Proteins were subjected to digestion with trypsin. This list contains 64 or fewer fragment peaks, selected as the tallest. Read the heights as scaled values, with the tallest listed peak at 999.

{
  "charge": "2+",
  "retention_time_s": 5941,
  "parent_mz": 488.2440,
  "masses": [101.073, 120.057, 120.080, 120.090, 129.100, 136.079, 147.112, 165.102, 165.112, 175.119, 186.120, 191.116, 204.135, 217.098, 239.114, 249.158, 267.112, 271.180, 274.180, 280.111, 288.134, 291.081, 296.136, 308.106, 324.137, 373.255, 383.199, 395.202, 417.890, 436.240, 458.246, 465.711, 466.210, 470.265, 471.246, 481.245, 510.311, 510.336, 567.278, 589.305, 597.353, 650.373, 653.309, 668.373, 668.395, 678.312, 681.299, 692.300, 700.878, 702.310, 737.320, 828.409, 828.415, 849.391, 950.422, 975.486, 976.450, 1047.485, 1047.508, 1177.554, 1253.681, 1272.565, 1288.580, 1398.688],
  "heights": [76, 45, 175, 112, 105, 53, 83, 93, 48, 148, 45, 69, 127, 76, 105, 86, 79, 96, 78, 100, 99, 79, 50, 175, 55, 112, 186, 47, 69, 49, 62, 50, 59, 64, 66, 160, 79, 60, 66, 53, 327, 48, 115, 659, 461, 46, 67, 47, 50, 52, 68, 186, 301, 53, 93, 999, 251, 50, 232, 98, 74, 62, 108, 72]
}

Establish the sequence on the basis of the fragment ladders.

For precursor m/z 488.2440 and charge 2+: neutral mass 974.473 Da.

y series, C-terminal end first, starting from the mass of water plus a proton (19.018):
y1 175.119: +156.101 = R
y3 373.255: +198.136 = maybe V + V
y4 510.311: +137.056 = H
y5 597.353: +87.042 = S
y6 668.373: +71.020 = A
y7 828.415: +160.042 = C(+57.02)
Whole peptide (MH+) minus the last y ion: 147.07 = F

The b series goes from the N-terminus, and its starting value is a proton (1.007):
b2 308.106: +307.099 = a gap consistent with C(+57.02) + F
b 702.310: +394.204 = an unresolved gap
Step from the final b ion to the whole peptide (MH+ - H2O): 255.16 = a gap consistent with R + V

Across the two ladders, b 702.310 to the complement of y 373.255: 99.08 = V
Across the two ladders, b 702.310 to the complement of y 175.119: 99.06 = V

This spectrum was matched to FC(+57.02)ASHVVR, which has a computed mass of 974.476 Da.

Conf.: very strong, 99%
Assigned peaks: 175.119 y1, 373.255 y3, 510.311 y4, 597.353 y5, 668.373 y6, 828.415 y7, 308.106 b2, 702.310 b6, 650.373 y6-H2O, 280.111 a2, 975.486 parent, 296.136 int ASH, 395.202 int ASHV, 120.080 imm F